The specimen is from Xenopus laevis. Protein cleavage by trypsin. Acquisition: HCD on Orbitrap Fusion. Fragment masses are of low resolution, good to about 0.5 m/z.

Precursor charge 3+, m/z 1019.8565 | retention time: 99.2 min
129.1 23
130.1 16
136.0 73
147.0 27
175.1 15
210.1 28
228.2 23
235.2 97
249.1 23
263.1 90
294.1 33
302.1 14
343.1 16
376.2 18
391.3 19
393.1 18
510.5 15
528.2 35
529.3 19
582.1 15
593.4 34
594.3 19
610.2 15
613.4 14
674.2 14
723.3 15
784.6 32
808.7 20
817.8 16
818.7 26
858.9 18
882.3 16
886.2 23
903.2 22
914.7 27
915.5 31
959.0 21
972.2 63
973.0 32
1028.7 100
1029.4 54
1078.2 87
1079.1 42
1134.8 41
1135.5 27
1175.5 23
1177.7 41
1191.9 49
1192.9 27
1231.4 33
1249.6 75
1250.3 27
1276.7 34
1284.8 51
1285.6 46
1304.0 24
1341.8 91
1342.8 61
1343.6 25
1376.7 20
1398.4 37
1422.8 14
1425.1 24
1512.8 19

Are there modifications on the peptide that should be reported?
No modifications to list.

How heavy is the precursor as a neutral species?
3056.548 Da, obtained as 3 × (m/z − 1.00728).

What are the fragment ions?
[(147.0, "y1"), (294.1, "y2"), (393.1, "y3"), (593.4, "y5"), (858.9, "y15^2"), (972.2, "y17^2"), (1028.7, "y18^2"), (1078.2, "y19^2"), (1134.8, "y20^2"), (1191.9, "y21^2"), (1284.8, "y23^2"), (1341.8, "y24^2"), (1398.4, "y25^2"), (263.1, "b2"), (376.2, "b3"), (903.2, "b8"), (1175.5, "b21^2"), (1276.7, "b23^2"), (129.1, "y1-H2O"), (235.2, "a2"), (136.0, "immonium Y")]

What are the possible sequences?
VYLNADNLVLNLQEDSFTRGSDSLVFK - almost certain

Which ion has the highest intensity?
m/z 1028.7 corresponds to y18^2, i.e. the last 18 residues (LNLQEDSFTRGSDSLVFK), charge 2+.

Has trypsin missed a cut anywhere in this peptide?
1, namely after R19.